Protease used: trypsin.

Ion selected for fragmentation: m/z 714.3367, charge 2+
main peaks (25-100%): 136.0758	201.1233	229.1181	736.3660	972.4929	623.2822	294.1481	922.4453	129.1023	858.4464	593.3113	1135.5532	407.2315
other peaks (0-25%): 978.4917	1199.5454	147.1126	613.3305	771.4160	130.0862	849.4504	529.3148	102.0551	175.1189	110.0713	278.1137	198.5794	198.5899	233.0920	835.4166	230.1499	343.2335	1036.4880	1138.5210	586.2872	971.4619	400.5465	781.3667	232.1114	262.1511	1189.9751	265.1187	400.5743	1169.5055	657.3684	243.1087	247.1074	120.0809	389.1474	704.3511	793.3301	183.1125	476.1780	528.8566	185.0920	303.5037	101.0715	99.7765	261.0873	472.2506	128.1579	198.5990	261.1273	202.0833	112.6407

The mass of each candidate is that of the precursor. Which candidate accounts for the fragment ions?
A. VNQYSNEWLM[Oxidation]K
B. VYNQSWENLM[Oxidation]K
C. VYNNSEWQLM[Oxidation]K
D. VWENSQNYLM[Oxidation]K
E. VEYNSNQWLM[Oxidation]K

Select E (VEYNSNQWLM[Oxidation]K). Compare the matched b and y ions: 4 for A, 3 for B, 3 for C, 3 for D and 9 for E.

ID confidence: 99%
What each peak is: Y immonium 136.0758, a2 201.1233, b2 229.1181, y8-CH4SO 972.4929, y2 294.1481, y7 922.4453, y1-H2O 129.1023, y7-CH4SO 858.4464, y4 593.3113, y9-CH4SO 1135.5532, y3 407.2315, y9 1199.5454, y1 147.1126, y6-CH4SO 771.4160, y1-NH3 130.0862, y4-CH4SO 529.3148, E immonium 102.0551, int. YN 278.1137, y6 835.4166, y2-CH4SO 230.1499, y3-CH4SO 343.2335, y8 1036.4880, y5-CH4SO 657.3684, int. NQ 243.1087, Q immonium 101.0715, int. LM[Oxidation] 261.1273, int. NS 202.0833